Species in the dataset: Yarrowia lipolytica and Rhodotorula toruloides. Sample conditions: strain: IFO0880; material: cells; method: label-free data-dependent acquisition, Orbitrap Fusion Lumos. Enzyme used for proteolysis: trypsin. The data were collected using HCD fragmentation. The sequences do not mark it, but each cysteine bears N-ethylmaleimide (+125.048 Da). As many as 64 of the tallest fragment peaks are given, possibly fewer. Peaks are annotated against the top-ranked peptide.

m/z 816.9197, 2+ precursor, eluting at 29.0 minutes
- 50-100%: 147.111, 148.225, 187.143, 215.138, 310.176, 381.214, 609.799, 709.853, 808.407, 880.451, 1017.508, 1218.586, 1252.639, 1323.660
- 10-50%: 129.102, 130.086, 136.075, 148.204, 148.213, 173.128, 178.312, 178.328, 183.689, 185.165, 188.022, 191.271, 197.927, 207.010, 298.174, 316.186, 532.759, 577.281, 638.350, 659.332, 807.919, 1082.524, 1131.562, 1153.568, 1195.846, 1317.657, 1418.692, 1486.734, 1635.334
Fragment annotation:
m/z 147.111: y(1)
m/z 310.176: y(2)
m/z 381.214: y(3)
m/z 638.350: y(6)
m/z 880.451: y(8)
m/z 1017.508: y(9)
m/z 1131.562: y(10)
m/z 1218.586: y(11)
m/z 609.799: y(11) 2+
m/z 1317.657: y(12)
m/z 659.332: y(12) 2+
m/z 1418.692: y(13)
m/z 709.853: y(13) 2+
m/z 215.138: b(2)
m/z 316.186: b(3)
m/z 1082.524: b(10)
m/z 1153.568: b(11)
m/z 577.281: b(11) 2+
m/z 1252.639: b(12)
m/z 1323.660: b(13)
m/z 1486.734: b(14)
m/z 129.102: y(1)-H2O
m/z 130.086: y(1)-NH3
m/z 298.174: b(3)-H2O
m/z 532.759: b(10)-H2O 2+
m/z 187.143: a(2)
m/z 807.919: precursor-H2O 2+
m/z 808.407: precursor-NH3 2+
m/z 136.075: imm(Y)
Call: TLTVSNHNQSAVAYK [confident]
Modified residues: none | Formula: C70H113N21O24 | Mass error: -1.2 ppm | Matched intensity: 79% | Residues whose order the peaks leave open: T1-L2, N8-Q9